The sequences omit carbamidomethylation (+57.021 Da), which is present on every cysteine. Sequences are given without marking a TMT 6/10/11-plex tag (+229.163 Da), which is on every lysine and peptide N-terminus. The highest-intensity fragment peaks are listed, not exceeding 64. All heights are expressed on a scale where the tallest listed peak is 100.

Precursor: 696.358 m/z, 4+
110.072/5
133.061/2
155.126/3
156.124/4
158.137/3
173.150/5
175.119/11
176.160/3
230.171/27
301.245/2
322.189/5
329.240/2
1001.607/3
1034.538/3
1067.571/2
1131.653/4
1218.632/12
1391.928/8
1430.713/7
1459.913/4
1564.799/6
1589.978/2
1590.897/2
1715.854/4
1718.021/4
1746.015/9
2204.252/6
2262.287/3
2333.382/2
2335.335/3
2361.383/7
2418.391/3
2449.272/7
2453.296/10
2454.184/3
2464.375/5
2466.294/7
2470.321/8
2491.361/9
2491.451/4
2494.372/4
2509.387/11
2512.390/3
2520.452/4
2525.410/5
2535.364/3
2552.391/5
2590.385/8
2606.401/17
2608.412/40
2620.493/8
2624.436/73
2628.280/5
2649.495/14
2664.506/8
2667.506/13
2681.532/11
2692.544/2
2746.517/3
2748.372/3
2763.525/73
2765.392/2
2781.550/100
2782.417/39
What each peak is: 175.119 -> y1, 1218.632 -> y8, 1430.713 -> y10, 1715.854 -> y12, 2454.184 -> y19, 329.240 -> b1, 1067.571 -> b8, 1564.799 -> b12, 301.245 -> a1, 2782.417 -> precursor, 110.072 -> immonium H, 230.171 -> cleaved tag
Rank 1: VSALTNHDREPDNGKEEQER (prob. 90%)
Mods: only the fixed ones
Calculated mass: 2781.4047 Da
Share of listed intensity explained: 18%
Backbone bonds with an ion: 5 of 19
Protein's organism: Homo sapiens
Measured neutral mass: 2781.403 Da
Stretches of unproven order: S2-D8, R9-E10, P11-D12, N13-E19

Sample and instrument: Source species: Homo sapiens. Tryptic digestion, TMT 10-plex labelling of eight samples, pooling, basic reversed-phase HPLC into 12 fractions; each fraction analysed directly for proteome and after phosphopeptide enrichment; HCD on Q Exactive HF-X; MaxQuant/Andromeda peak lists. Recorded for this sample: strain: iPSC line with NKX2-1 GFP and SFTPC tdTomato reporters; material: iPSC-derived alveolar epithelial type 2 cells; genotype: doxycycline-inducible KRAS G12D in AAVS1; extract: whole proteome; tmt mix: doxycycline vs vehicle. Digestion: trypsin. Spectra were acquired on Q Exactive HF-X. Fragments with a clear isotope pattern were recalculated as singly charged ions.